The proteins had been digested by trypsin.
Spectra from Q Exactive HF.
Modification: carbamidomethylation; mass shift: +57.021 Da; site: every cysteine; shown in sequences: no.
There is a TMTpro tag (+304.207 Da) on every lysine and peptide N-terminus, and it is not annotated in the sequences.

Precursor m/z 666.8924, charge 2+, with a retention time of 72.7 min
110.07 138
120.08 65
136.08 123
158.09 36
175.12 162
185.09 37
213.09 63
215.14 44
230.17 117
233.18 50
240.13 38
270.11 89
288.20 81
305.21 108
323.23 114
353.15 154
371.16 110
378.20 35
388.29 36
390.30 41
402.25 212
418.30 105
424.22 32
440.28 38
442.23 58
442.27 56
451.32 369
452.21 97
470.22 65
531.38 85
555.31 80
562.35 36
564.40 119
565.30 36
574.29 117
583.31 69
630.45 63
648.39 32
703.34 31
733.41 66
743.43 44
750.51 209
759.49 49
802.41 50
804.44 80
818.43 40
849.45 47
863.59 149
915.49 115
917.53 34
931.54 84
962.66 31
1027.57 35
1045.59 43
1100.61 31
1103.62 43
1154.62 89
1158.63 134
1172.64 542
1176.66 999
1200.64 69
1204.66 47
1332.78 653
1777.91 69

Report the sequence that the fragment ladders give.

For the precursor at m/z 666.8924 in charge state 2+, the neutral mass is 1331.770 Da.

From a start of water plus a proton (19.018), the y ions read from the C-terminal end:
y1 175.12: +156.10 = R
y2 288.20: +113.08 = L/I
y3 402.25: +114.05 = N
y5 574.29: +172.04 = a gap that fits D + G (order open)
y6 703.34: +129.05 = E
y7 802.41: +99.07 = V
y8 915.49: +113.08 = L/I
From the last y ion to the intact peptide (MH+): 417.29 = L/I with the terminal +304.21

b series, N-terminal residue first, counted from a proton (1.007):
b1 418.30: +417.29 = L/I with the terminal +304.21
b2 531.38: +113.08 = L/I
b3 630.45: +99.07 = V
b4 759.49: +129.04 = E
b6 931.54: +172.05 = a gap that fits D + G (order open)
b7 1045.59: +114.05 = N
Difference between MH+ less water and the last b ion: 269.18 = a gap that fits L/I + R (order open)

So far the sequence reads LLVE[gap 172.05]NLR, with masses in place of the unread parts. Read L as L or I.

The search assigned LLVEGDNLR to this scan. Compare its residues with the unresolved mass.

- GD: calculated 172.048, observed 172.05
Peptide mass: 1331.773 Da (calculated).

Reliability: very strong
Fragment annotation:
- y1-NH3, 158.09
- y1, 175.12
- y2, 288.20
- tag ion, 305.21
- a1, 390.30
- y3, 402.25
- b1, 418.30
- b2, 531.38
- y5, 574.29
- b3, 630.45
- y6, 703.34
- b4, 759.49
- y7, 802.41
- y8, 915.49
- b6, 931.54
- b7-H2O, 1027.57
- b7, 1045.59
- p, 1332.78